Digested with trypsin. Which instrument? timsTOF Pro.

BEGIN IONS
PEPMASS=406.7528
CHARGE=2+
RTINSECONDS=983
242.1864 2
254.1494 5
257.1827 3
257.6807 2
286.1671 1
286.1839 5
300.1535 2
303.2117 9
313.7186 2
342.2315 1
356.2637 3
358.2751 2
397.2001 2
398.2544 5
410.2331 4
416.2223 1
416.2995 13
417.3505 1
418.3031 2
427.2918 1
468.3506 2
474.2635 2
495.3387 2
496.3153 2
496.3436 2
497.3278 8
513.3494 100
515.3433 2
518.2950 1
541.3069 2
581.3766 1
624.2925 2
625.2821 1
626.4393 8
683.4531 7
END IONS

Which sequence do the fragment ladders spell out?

Precursor neutral mass is 811.491 Da (m/z 406.7528, charge state 2+).

Starting from water plus a proton (19.018), the y series reads from the C-terminus:
y2 303.2117: +284.1939 = a gap that could be K + R
y3 416.2995: +113.0878 = L/I
y4 513.3494: +97.0499 = P
y5 626.4393: +113.0899 = L/I
y6 683.4531: +57.0138 = G
Whole peptide (MH+) minus the last y ion: 129.05 = E

That gives EGLPL[gap 284.1939]; these steps do not settle the rest. Read L as L or I.

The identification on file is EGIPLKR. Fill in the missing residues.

KR weighs 284.196, for the gap of 284.1939.
The whole peptide comes to 811.492 Da, against 811.491 measured.

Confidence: probable
Marked peaks:
513.3494 → y4
416.2995 → y3
303.2117 → y2
626.4393 → y5
683.4531 → y6
286.1839 → y2-NH3
257.1827 → y4^2
300.1535 → b3
313.7186 → y5^2
496.3153 → y4-NH3
495.3387 → y4-H2O
242.1864 → int(LK)
342.2315 → y6^2